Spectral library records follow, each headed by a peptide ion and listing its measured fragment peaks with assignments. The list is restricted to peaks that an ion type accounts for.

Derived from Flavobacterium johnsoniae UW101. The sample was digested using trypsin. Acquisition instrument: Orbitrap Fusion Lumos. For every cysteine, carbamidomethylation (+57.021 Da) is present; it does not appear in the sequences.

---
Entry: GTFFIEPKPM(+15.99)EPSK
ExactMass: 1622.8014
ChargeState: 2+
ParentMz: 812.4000
msms:
- {x: 147.112, rel: 11, ion: "y1"}
- {x: 226.154, rel: 21, ion: "internal PK"}
- {x: 234.144, rel: 10, ion: "y2"}
- {x: 243.132, rel: 5, ion: "internal IE"}
- {x: 267.147, rel: 22, ion: "internal FF-CO"}
- {x: 288.133, rel: 100, ion: "b3-H2O"}
- {x: 295.142, rel: 20, ion: "internal FF"}
- {x: 306.143, rel: 20, ion: "b3"}
- {x: 313.186, rel: 6, ion: "y3-H2O"}
- {x: 331.196, rel: 36, ion: "y3"}
- {x: 374.135, rel: 22, ion: "internal PM(+15.99)E"}
- {x: 390.202, rel: 5, ion: "internal FIE"}
- {x: 425.216, rel: 17, ion: "a4"}
- {x: 442.226, rel: 7, ion: "y4-H2O"}
- {x: 453.211, rel: 14, ion: "b4"}
- {x: 460.236, rel: 6, ion: "y4"}
- {x: 543.273, rel: 6, ion: "y5-CH4SO"}
- {x: 599.282, rel: 11, ion: "internal PKPM(+15.99)E"}
- {x: 640.328, rel: 57, ion: "y6-CH4SO"}
- {x: 686.313, rel: 6, ion: "y6-H2O"}
- {x: 704.324, rel: 69, ion: "y6"}
- {x: 768.423, rel: 6, ion: "y7-CH4SO"}
- {x: 832.428, rel: 5, ion: "y7"}
- {x: 865.473, rel: 62, ion: "y8-CH4SO"}
- {x: 929.471, rel: 63, ion: "y8"}
- {x: 994.516, rel: 12, ion: "y9-CH4SO"}
- {x: 1040.503, rel: 16, ion: "y9-H2O"}
- {x: 1058.511, rel: 16, ion: "y9"}
- {x: 1107.592, rel: 15, ion: "y10-CH4SO"}
- {x: 1171.588, rel: 8, ion: "y10"}
Probability correct: 99%

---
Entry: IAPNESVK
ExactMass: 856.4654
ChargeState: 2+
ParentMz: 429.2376
msms:
- {x: 129.101, rel: 20, ion: "y1-H2O"}
- {x: 130.085, rel: 9, ion: "y1-NH3"}
- {x: 147.112, rel: 17, ion: "y1"}
- {x: 157.133, rel: 69, ion: "a2"}
- {x: 169.096, rel: 3, ion: "internal AP"}
- {x: 184.107, rel: 3, ion: "internal PN-CO"}
- {x: 185.128, rel: 25, ion: "b2"}
- {x: 212.102, rel: 19, ion: "internal PN"}
- {x: 244.092, rel: 5, ion: "internal NE"}
- {x: 246.180, rel: 4, ion: "y2"}
- {x: 313.113, rel: 4, ion: "internal NES-H2O"}
- {x: 328.665, rel: 10, ion: "y6-NH3++"}
- {x: 331.124, rel: 5, ion: "internal NES"}
- {x: 333.212, rel: 16, ion: "y3"}
- {x: 337.178, rel: 83, ion: "y6++"}
- {x: 341.144, rel: 23, ion: "internal PNE"}
- {x: 372.697, rel: 4, ion: "y7++"}
- {x: 412.182, rel: 6, ion: "internal APNE"}
- {x: 444.243, rel: 7, ion: "y4-H2O"}
- {x: 462.254, rel: 10, ion: "y4"}
- {x: 527.244, rel: 8, ion: "internal PNESV"}
- {x: 559.268, rel: 4, ion: "y5-NH3"}
- {x: 576.296, rel: 34, ion: "y5"}
- {x: 673.348, rel: 100, ion: "y6"}
- {x: 744.385, rel: 22, ion: "y7"}
Probability correct: 99%

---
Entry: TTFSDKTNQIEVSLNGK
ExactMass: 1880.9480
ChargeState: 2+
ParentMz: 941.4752
msms:
- {x: 173.127, rel: 10, ion: "internal SL-CO"}
- {x: 175.107, rel: 26, ion: "a2"}
- {x: 185.091, rel: 29, ion: "b2-H2O"}
- {x: 186.122, rel: 13, ion: "y2-H2O"}
- {x: 201.122, rel: 8, ion: "internal SL"}
- {x: 203.101, rel: 44, ion: "b2"}
- {x: 204.133, rel: 78, ion: "y2"}
- {x: 235.107, rel: 10, ion: "internal FS"}
- {x: 243.133, rel: 8, ion: "internal IE"}
- {x: 244.128, rel: 12, ion: "internal DK"}
- {x: 301.149, rel: 60, ion: "y3-NH3"}
- {x: 313.149, rel: 11, ion: "internal SDK-H2O"}
- {x: 318.176, rel: 100, ion: "y3"}
- {x: 331.159, rel: 9, ion: "internal SDK"}
- {x: 332.123, rel: 15, ion: "internal FSD-H2O"}
- {x: 332.159, rel: 43, ion: "b3-H2O"}
- {x: 344.154, rel: 14, ion: "internal TNQ"}
- {x: 350.132, rel: 11, ion: "internal FSD"}
- {x: 372.186, rel: 8, ion: "internal SLNG"}
- {x: 414.232, rel: 16, ion: "y4-NH3"}
- {x: 431.259, rel: 36, ion: "y4"}
- {x: 478.228, rel: 8, ion: "internal FSDK"}
- {x: 500.280, rel: 11, ion: "y5-H2O"}
- {x: 501.264, rel: 27, ion: "y5-NH3"}
- {x: 512.238, rel: 10, ion: "b9++"}
- {x: 518.291, rel: 86, ion: "y5"}
- {x: 534.216, rel: 10, ion: "b5-H2O"}
- {x: 552.228, rel: 9, ion: "b5"}
- {x: 600.331, rel: 8, ion: "y6-NH3"}
- {x: 617.359, rel: 37, ion: "y6"}
- {x: 680.321, rel: 10, ion: "b6"}
- {x: 728.387, rel: 13, ion: "y7-H2O"}
- {x: 729.378, rel: 12, ion: "y7-NH3"}
- {x: 746.400, rel: 39, ion: "y7"}
- {x: 781.367, rel: 24, ion: "b7"}
- {x: 859.482, rel: 20, ion: "y8"}
- {x: 895.409, rel: 14, ion: "b8"}
- {x: 970.514, rel: 8, ion: "y9-NH3"}
- {x: 1023.469, rel: 29, ion: "b9"}
- {x: 1084.551, rel: 8, ion: "y10-NH3"}
- {x: 1101.580, rel: 17, ion: "y10"}
- {x: 1119.527, rel: 10, ion: "b10-NH3"}
- {x: 1136.552, rel: 14, ion: "b10"}
- {x: 1202.632, rel: 28, ion: "y11"}
- {x: 1265.590, rel: 12, ion: "b11"}
- {x: 1330.721, rel: 11, ion: "y12"}
- {x: 1532.784, rel: 8, ion: "y14"}
- {x: 1533.781, rel: 10, ion: "y14 M+1"}
Probability correct: 99%

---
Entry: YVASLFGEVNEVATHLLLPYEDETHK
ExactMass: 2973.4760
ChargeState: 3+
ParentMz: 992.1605
msms:
- {x: 173.127, rel: 5, ion: "internal SL-CO"}
- {x: 201.122, rel: 15, ion: "internal SL"}
- {x: 235.143, rel: 100, ion: "a2"}
- {x: 239.113, rel: 8, ion: "internal TH"}
- {x: 244.092, rel: 10, ion: "internal NE"}
- {x: 261.158, rel: 5, ion: "internal LF"}
- {x: 263.138, rel: 51, ion: "b2"}
- {x: 266.160, rel: 13, ion: "y2-H2O"}
- {x: 284.171, rel: 18, ion: "y2"}
- {x: 334.138, rel: 13, ion: "internal FGE"}
- {x: 334.175, rel: 15, ion: "b3"}
- {x: 343.159, rel: 9, ion: "internal EVN"}
- {x: 385.218, rel: 13, ion: "y3"}
- {x: 403.196, rel: 16, ion: "b4-H2O"}
- {x: 421.206, rel: 5, ion: "b4"}
- {x: 423.232, rel: 5, ion: "internal ATHL"}
- {x: 505.190, rel: 7, ion: "internal PYED"}
- {x: 514.261, rel: 9, ion: "y4"}
- {x: 629.287, rel: 10, ion: "y5"}
- {x: 758.327, rel: 7, ion: "y6"}
- {x: 1000.429, rel: 14, ion: "y8-H2O"}
- {x: 1018.440, rel: 89, ion: "y8"}
- {x: 1131.524, rel: 26, ion: "y9"}
- {x: 1147.557, rel: 5, ion: "y20++"}
- {x: 1244.607, rel: 19, ion: "y10"}
- {x: 1357.689, rel: 17, ion: "y11"}
- {x: 1494.745, rel: 12, ion: "y12"}
- {x: 1595.793, rel: 7, ion: "y13"}
- {x: 1596.798, rel: 11, ion: "y13 M+1"}
- {x: 1649.814, rel: 5, ion: "y14-NH3"}
- {x: 1666.830, rel: 9, ion: "y14"}
Probability correct: 99%

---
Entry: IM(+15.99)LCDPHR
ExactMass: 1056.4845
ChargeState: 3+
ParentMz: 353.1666
msms:
- {x: 110.070, rel: 7, ion: "imm H"}
- {x: 112.086, rel: 2, ion: "imm R-NH3"}
- {x: 133.042, rel: 5, ion: "imm C(cam)"}
- {x: 156.592, rel: 5, ion: "y2++"}
- {x: 157.107, rel: 2, ion: "y1-H2O"}
- {x: 158.092, rel: 3, ion: "y1-NH3"}
- {x: 175.118, rel: 44, ion: "y1"}
- {x: 197.128, rel: 15, ion: "b2-CH4SO"}
- {x: 205.118, rel: 34, ion: "y3++"}
- {x: 207.123, rel: 3, ion: "internal PH-CO"}
- {x: 233.131, rel: 21, ion: "a2"}
- {x: 235.118, rel: 12, ion: "internal PH"}
- {x: 248.069, rel: 1, ion: "internal CD-CO"}
- {x: 261.125, rel: 16, ion: "b2"}
- {x: 274.121, rel: 2, ion: "internal LC"}
- {x: 276.064, rel: 7, ion: "internal CD"}
- {x: 294.166, rel: 5, ion: "y2-H2O"}
- {x: 295.150, rel: 6, ion: "y2-NH3"}
- {x: 310.211, rel: 2, ion: "b3-CH4SO"}
- {x: 312.177, rel: 58, ion: "y2"}
- {x: 334.134, rel: 3, ion: "y5-NH3++"}
- {x: 342.646, rel: 3, ion: "y5++"}
- {x: 374.209, rel: 2, ion: "b3"}
- {x: 389.147, rel: 3, ion: "internal LCD"}
- {x: 391.219, rel: 3, ion: "y3-H2O"}
- {x: 392.202, rel: 8, ion: "y3-NH3"}
- {x: 409.229, rel: 100, ion: "y3"}
- {x: 421.155, rel: 2, ion: "internal M(+15.99)LC"}
- {x: 524.255, rel: 8, ion: "y4"}
- {x: 585.266, rel: 3, ion: "b5-CH4SO"}
- {x: 667.258, rel: 2, ion: "y5-NH3"}
- {x: 684.284, rel: 22, ion: "y5"}
- {x: 797.369, rel: 4, ion: "y6"}
Probability correct: 99%